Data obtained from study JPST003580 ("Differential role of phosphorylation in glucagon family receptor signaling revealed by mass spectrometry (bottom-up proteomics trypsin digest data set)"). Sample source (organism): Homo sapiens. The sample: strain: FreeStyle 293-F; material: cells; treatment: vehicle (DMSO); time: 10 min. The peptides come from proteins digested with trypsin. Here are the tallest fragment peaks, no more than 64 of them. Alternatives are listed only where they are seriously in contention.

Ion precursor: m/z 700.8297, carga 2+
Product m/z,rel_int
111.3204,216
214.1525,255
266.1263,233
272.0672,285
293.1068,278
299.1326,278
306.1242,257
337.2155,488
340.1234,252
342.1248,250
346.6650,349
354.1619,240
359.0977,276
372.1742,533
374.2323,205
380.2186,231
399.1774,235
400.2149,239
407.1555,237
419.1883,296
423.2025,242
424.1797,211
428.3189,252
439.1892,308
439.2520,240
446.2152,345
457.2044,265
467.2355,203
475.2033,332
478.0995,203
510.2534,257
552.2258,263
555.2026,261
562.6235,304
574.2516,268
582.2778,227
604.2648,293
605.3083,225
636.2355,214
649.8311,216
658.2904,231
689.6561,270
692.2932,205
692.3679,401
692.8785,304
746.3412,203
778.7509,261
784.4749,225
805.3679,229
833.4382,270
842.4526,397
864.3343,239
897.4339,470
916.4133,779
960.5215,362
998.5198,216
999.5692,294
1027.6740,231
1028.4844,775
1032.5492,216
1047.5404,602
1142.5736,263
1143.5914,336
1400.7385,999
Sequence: EEIINYEFDTK
Chance of being right: 35%
Next best: something unlisted 65%
Ions assigned:
916.41	y7
372.17	b3
1142.57	y9
510.25	y4
354.16	b3-H2O
582.28	b5-NH3